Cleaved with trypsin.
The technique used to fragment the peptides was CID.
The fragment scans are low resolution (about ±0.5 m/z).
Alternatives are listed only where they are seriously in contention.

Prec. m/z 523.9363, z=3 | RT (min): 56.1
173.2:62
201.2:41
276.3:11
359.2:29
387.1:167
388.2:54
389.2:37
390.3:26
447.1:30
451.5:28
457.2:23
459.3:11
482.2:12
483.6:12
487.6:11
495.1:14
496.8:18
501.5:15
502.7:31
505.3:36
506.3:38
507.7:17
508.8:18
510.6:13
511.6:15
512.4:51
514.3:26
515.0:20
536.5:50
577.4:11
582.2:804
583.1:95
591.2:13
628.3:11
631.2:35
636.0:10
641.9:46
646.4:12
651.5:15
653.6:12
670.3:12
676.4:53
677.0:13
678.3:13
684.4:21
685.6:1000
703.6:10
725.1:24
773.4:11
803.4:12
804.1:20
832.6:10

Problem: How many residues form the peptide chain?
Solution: 13 residues in total.

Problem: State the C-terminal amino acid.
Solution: Arginine, symbol R.

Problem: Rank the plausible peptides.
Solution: SLSNM[+15.9949]EIKDFITR
Probability correct: 0.99

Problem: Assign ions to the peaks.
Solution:
a2	173.2
b2	201.2
b7-H2O^2	387.1
y7^2	447.1
y4	536.5
b10-H2O^2	582.2
y10^2	641.9
y11^2	685.6

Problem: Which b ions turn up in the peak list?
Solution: b2.

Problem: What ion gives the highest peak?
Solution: The peak at m/z 685.6 is the ion y11^2, which here means the last 11 residues (SNMEIKDFITR), charge 2+.

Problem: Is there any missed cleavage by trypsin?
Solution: It contains 1, located after K8.

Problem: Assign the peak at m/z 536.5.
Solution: The ion at m/z 536.5 is y4, corresponding to the last 4 residues (FITR), charge 1+.